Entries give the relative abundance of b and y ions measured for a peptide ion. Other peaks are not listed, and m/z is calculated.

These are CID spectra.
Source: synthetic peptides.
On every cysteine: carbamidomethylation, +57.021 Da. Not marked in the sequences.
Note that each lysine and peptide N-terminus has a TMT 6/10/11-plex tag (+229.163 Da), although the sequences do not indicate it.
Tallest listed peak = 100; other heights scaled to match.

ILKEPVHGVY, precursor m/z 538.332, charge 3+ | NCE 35
182.081/6 y1
471.823/35 b4 2+
475.230/13 y4
520.349/6 b5 2+
569.884/100 b6 2+
638.413/45 b7 2+
666.924/23 b8 2+
671.351/3 y6
716.458/6 b9 2+

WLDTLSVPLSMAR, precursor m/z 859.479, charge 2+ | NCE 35
377.197/4 y3
416.250/20 b1
464.229/2 y4
529.334/12 b2
644.361/86 b3
674.365/35 y6
745.408/16 b4
773.434/8 y7
945.524/16 b6
973.550/14 y9
1044.593/16 b7
1074.598/100 y10
1189.625/27 y11
1254.729/2 b9
1302.709/29 y12
1341.762/2 b10
1543.839/4 b12

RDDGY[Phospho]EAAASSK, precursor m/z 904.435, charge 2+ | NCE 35
376.276/21 y1
386.271/20 b1
463.308/11 y2
501.298/40 b2
523.213/1 b6 2+
550.340/27 y3
558.732/2 b7 2+
568.265/2 y8 2+
594.250/2 b8 2+
616.325/100 b3
621.377/18 y4
629.769/4 b9 2+
654.290/2 y10 2+
673.347/8 b4
692.414/18 y5
711.803/3 y11 2+
716.801/5 b11 2+
763.451/25 y6
892.494/10 y7
916.376/4 b5
1045.419/15 b6
1116.456/10 b7
1135.523/4 y8
1187.493/13 b8
1192.545/96 y9
1258.530/14 b9
1307.572/32 y10
1345.562/1 b10
1422.599/15 y11

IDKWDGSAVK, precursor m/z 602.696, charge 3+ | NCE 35
343.254/3 b1
376.276/7 y1
408.273/5 b3 2+
458.281/15 b2
475.344/5 y2
501.313/5 b4 2+
546.381/4 y3
558.826/100 b5 2+
587.337/3 b6 2+
630.853/3 b7 2+
633.413/2 y4
666.372/7 b8 2+
674.903/27 y8 2+
690.435/52 y5
715.906/3 b9 2+
732.417/8 y9 2+
805.462/3 y6
815.539/4 b3
991.541/2 y7
1116.645/2 b5

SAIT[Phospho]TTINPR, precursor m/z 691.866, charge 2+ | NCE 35
272.172/40 y2
317.202/15 b1
351.201/1 y6 2+
386.215/37 y3
388.239/15 b2
499.299/17 y4
501.323/28 b3
533.768/2 y9 2+
600.346/21 y5
682.337/45 b4
701.394/100 y6
783.385/4 b5
882.408/6 y7
884.433/4 b6
995.492/6 y8
997.517/9 b7
1066.529/7 y9
1111.560/38 b8
1208.613/3 b9

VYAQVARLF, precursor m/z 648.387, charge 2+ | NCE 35
279.170/4 y2
303.192/4 y5 2+
329.239/24 b1
435.271/5 y3
492.302/20 b2
506.309/7 y4
509.306/100 b7 2+
563.339/17 b3
565.848/32 b8 2+
605.377/10 y5
691.398/41 b4
733.436/9 y6
790.466/24 b5
804.473/22 y7
861.503/18 b6
967.536/68 y8

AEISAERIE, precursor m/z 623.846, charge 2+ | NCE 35
261.145/2 y2
273.648/5 y4 2+
301.207/7 b1
417.246/16 y3
430.250/23 b2
473.746/1 y8 2+
493.777/100 b7 2+
543.334/13 b3
546.288/4 y4
550.319/18 b8 2+
617.325/4 y5
630.366/8 b4
701.403/16 b5
704.357/11 y6
817.441/19 y7
830.446/24 b6
946.484/10 y8

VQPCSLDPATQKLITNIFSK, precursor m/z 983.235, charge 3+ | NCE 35
329.239/5 b1
376.276/3 y1
457.297/16 b2
463.308/4 y2
610.376/10 y3
714.381/2 b4
723.460/4 y4
761.492/2 y9 2+
801.413/3 b5
825.521/3 y10 2+
837.503/7 y5
876.045/7 y11 2+
892.492/14 b12 2+
911.564/1 y12 2+
914.497/3 b6
938.551/15 y6
949.034/13 b13 2+
960.090/100 y13 2+
1005.577/13 b14 2+
1017.604/4 y14 2+
1029.524/68 b7
1051.635/8 y7
1056.100/5 b15 2+
1113.122/10 b16 2+
1117.662/3 y16 2+
1164.719/7 y8
1169.664/10 b17 2+
1197.614/5 b9
1243.198/4 b18 2+
1246.203/48 y18 2+
1286.714/4 b19 2+
1310.233/7 y19 2+
1521.977/2 y9
1919.173/3 y13

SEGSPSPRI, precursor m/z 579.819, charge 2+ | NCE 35
236.648/8 y4 2+
317.202/8 b1
385.256/8 y3
446.245/42 b2
503.266/8 b3
514.272/83 b8 2+
569.341/17 y5
590.298/33 b4
713.394/50 y7
774.383/100 b6
842.437/17 y8

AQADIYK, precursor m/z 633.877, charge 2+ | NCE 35
301.207/18 b1
376.276/25 y1
419.747/1 y5 2+
429.266/24 b2
500.303/11 b3
539.339/23 y2
615.330/100 b4
652.423/70 y3
728.414/15 b5
767.450/20 y4
838.487/22 y5
891.477/12 b6
966.546/15 y6

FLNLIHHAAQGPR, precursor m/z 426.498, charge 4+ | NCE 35
175.119/2 y1
229.130/3 y4 2+
264.648/2 y5 2+
272.172/5 y2
291.819/5 y8 3+
300.167/1 y6 2+
329.193/46 y3
367.209/17 y10 3+
368.696/27 y7 2+
368.889/9 b7 3+
377.239/18 b1
392.568/20 b8 3+
405.223/11 y11 3+
437.226/79 y8 2+
442.918/2 y12 3+
457.252/39 y4
458.933/27 b10 3+
477.940/6 b11 3+
484.300/6 b6 2+
490.323/22 b2
493.768/100 y9 2+
528.289/7 y5
550.310/42 y10 2+
552.829/13 b7 2+
588.348/18 b8 2+
599.326/19 y6
604.366/54 b3
607.331/12 y11 2+
623.867/22 b9 2+
687.896/1 b10 2+
716.407/4 b11 2+
717.450/36 b4
736.385/13 y7
830.534/2 b5

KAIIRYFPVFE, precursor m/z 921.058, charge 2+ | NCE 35
295.129/6 y2
491.250/12 y4
520.871/21 b5 2+
587.428/20 b1
602.403/13 b6 2+
627.848/1 y10 2+
638.318/4 y5
658.465/11 b2
675.937/51 b7 2+
724.463/43 b8 2+
771.549/14 b3
773.997/100 b9 2+
801.382/3 y6
847.532/73 b10 2+
884.633/12 b4
957.483/9 y7
1040.734/7 b5
1070.567/9 y8
1183.651/10 y9
1203.798/5 b6
1254.688/25 y10
1350.866/26 b7
1546.987/5 b9

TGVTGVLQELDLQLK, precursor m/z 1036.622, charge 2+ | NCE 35
331.218/4 b1
376.276/22 y1
388.239/8 b2
487.308/22 b3
489.360/26 y2
544.332/4 y7 2+
588.355/18 b4
617.418/15 y3
645.377/23 b5
730.502/100 y4
742.948/3 y11 2+
744.445/52 b6
845.529/20 y5
857.529/35 b7
958.613/36 y6
985.588/26 b8
1087.656/21 y7
1114.631/31 b9
1215.715/22 y8
1227.715/18 b10
1328.799/41 y9
1342.742/82 b11
1427.867/10 y10
1455.826/12 b12
1484.889/16 y11
1583.884/17 b13
1585.936/17 y12
1696.968/14 b14
1742.026/5 y14